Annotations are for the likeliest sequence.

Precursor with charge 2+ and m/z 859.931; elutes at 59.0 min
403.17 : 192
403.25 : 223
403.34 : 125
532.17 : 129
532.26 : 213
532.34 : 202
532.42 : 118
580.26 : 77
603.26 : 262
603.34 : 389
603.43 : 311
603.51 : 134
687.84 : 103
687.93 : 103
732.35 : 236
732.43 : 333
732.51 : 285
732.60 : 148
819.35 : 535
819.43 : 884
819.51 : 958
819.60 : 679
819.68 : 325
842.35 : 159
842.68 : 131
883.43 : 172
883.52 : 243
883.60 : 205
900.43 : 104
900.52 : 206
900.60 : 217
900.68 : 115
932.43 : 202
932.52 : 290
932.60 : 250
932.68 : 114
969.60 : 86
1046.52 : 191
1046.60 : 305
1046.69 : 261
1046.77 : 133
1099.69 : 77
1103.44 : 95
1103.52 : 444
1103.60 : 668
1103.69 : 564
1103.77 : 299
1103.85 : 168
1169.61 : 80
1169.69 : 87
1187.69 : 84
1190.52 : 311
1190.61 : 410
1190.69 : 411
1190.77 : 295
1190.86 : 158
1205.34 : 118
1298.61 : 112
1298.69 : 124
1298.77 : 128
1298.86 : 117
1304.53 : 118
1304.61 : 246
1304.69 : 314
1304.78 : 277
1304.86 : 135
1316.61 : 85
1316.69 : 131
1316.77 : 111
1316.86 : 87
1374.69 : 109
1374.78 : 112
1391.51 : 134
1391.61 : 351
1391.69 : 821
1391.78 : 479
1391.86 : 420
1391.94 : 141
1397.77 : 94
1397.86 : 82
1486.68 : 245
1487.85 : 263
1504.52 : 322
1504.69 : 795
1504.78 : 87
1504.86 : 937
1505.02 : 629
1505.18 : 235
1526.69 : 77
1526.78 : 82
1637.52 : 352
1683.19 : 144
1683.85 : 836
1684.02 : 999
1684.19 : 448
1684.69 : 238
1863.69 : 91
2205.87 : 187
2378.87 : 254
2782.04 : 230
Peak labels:
- 819.51: y7
- 1504.86: y14
- 1391.69: y13
- 1103.60: y10
- 1190.69: y11
- 603.34: y5
- 732.43: y6
- 1304.69: y12
- 1046.60: y9
- 932.52: y8
- 1487.85: y14-NH3
- 883.52: b9-NH3
- 403.25: y3
- 900.60: b9
- 532.26: y4
- 1316.69: b13
- 1298.77: b13-H2O
- 1374.78: y13-NH3
- 1397.77: b14-H2O
- 1169.69: b12-H2O
- 969.60: b10-H2O
- 1187.69: b12
- 1526.78: b15-H2O
- 1099.69: b11-NH3
Leading candidate: ITISNSGNLSEAEVER
Estimated probability: 99%
PTMs: none
Chemical formula: C70H119N21O29
Theoretical neutral mass: 1717.8483 Da
Matched intensity: 28%
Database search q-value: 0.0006
Source protein: Chaperone protein DnaK (dnaK, Q6MT06)
Protein positions: 471-486
Measured neutral mass: 1717.847 Da
Cleavage: one end was not made by the enzyme
Order not fixed by the main ion series: I1-T2, V14-R16

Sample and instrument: Species listed for the study: Mycoplasmoides genitalium G37 and Mycoplasma mycoides subsp. capri str. GM12. The sample: strain: JCVI-Syn3A; material: membrane-enriched cell fraction; genotype: synthetic minimal genome; medium: SP4 medium with 3 mg/mL maltose; time: stationary phase; extract: trypsin/Lys-C digest, C18 cleanup. The digestion used trypsin. Instrument = LTQ Orbitrap Velos Pro. MS2 resolution: low (0.5 m/z tolerance).